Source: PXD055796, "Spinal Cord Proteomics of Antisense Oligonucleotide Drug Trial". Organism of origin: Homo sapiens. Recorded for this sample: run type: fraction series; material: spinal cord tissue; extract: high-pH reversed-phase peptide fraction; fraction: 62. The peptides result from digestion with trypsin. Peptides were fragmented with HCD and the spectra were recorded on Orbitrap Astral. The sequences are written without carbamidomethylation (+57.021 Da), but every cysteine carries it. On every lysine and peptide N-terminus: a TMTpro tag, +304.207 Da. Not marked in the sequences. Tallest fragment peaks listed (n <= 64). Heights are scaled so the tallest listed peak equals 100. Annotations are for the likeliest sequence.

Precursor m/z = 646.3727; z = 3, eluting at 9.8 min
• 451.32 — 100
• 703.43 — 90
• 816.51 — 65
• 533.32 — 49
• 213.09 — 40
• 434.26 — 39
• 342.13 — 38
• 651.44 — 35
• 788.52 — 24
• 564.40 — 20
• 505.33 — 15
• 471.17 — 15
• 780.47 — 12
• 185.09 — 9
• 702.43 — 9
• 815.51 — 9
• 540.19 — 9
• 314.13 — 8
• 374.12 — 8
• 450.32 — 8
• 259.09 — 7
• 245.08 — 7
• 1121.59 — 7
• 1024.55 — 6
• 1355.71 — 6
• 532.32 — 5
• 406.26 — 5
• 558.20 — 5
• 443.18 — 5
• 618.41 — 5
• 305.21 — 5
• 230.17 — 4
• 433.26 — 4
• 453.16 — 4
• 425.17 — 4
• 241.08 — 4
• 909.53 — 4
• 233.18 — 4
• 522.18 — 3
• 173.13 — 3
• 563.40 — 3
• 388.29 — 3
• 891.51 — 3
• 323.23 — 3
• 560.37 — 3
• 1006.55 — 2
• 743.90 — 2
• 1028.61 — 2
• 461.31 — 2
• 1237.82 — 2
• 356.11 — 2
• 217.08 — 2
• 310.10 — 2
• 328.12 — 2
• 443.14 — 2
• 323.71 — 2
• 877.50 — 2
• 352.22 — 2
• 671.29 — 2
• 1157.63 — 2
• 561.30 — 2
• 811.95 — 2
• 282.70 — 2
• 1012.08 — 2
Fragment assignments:
- 185.09: int PD-CO
- 213.09: int PD
- 217.08: int ES
- 241.08: int EE-H2O
- 245.08: int DE
- 259.09: int EE
- 282.70: y2²⁺
- 305.21: intact tag
- 342.13: int PDE
- 356.11: int DEE-H2O
- 374.12: int DEE
- 406.26: a1
- 434.26: b1
- 451.32: y1
- 471.17: int PDEE
- 505.33: a2
- 533.32: b2
- 558.20: int PDEES
- 561.30: y7²⁺
- 564.40: y2
- 618.41: a3
- 651.44: y3
- 671.29: int PDEESI
- 703.43: b4
- 780.47: y4
- 788.52: a5
- 816.51: b5
- 891.51: y5-H2O
- 909.53: y5
- 1006.55: y6-H2O
- 1024.55: y6
- 1028.61: b7
- 1121.59: y7
- 1157.63: b8
- 1355.71: b10-H2O
First choice: EVLGLPDEESIK
Confidence: confident
Formula: C74[13C]14H147N15[15N]4O28
Precursor error: -2.6 ppm
Share of listed intensity explained: 85%
Backbone bonds with an ion: 10 of 11
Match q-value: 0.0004
From protein: ABC-type organic anion transporter ABCA8 (ABCA8, O94911)
Species: Homo sapiens
Precursor neutral mass: 1936.096 Da
Residues the ladder does not order: L3-G4